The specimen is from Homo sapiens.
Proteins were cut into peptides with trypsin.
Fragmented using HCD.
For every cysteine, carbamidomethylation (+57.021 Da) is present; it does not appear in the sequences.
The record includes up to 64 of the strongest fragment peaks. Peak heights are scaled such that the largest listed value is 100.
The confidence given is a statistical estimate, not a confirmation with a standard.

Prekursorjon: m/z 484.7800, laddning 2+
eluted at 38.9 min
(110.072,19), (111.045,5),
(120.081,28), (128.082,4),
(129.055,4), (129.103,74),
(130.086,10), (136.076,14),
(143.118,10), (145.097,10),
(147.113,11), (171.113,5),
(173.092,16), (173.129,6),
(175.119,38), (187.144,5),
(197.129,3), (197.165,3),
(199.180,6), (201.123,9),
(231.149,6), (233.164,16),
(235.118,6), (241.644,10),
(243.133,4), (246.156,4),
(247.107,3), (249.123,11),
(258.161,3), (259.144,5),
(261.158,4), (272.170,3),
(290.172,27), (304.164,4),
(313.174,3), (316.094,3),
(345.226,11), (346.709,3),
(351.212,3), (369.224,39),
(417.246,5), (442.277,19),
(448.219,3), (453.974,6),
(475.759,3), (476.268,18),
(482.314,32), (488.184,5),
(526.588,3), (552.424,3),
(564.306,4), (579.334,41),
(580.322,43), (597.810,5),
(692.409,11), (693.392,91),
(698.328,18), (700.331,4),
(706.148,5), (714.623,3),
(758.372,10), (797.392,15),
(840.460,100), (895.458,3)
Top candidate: KFLYLER (prob. 0.99)
Molecular formula: C47H73N11O11
Calculated mass: 967.5491 Da
Share of listed intensity explained: 34%
Protein: Zinc finger protein 655 (ZNF655, Q8N720)
Residues: 105-111
Protein's organism: Homo sapiens
Order not shown by the fragments: L3-Y4
Fragment matches: 175.119 [y1 +R], 304.164 [y2 +E], 417.246 [y3 +L], 693.392 [y5 +LY], 840.460 [y6 +F], 258.161 [b2-H2O], 259.144 [b2-NH3], 476.268 [precursor-NH3^2], 120.081 [imm(F)], 136.076 [imm(Y)]